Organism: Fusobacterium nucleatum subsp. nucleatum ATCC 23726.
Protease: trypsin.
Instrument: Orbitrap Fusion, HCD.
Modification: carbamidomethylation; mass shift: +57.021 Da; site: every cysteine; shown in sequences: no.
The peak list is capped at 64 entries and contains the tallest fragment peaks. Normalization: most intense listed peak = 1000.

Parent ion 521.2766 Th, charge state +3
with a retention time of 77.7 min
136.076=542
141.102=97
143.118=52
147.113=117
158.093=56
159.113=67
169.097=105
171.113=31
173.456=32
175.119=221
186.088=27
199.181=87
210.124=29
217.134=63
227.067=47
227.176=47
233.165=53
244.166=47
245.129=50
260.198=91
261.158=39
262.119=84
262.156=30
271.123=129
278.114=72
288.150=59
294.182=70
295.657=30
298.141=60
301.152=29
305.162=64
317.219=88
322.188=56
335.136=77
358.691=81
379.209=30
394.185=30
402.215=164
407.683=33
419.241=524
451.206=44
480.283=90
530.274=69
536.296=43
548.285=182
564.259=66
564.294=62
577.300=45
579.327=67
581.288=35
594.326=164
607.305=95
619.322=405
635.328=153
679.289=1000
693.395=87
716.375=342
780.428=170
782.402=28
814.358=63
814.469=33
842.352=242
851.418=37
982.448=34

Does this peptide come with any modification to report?
No.

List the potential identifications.
GQAHGLAFSVNYGIK
Match confidence: 99%

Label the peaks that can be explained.
* 147.113 = y1
* 260.198 = y2
* 317.219 = y3
* 159.113 = y3^2+
* 480.283 = y4
* 594.326 = y5
* 693.395 = y6
* 780.428 = y7
* 186.088 = b2
* 394.185 = b4
* 451.206 = b5
* 564.294 = b6
* 635.328 = b7
* 782.402 = b8
* 577.300 = y5-NH3
* 851.418 = b9-H2O
* 158.093 = a2
* 536.296 = a6
* 301.152 = int(SVN)
* 335.136 = int(NYG)
* 379.209 = int(AHGL)
* 136.076 = immonium Y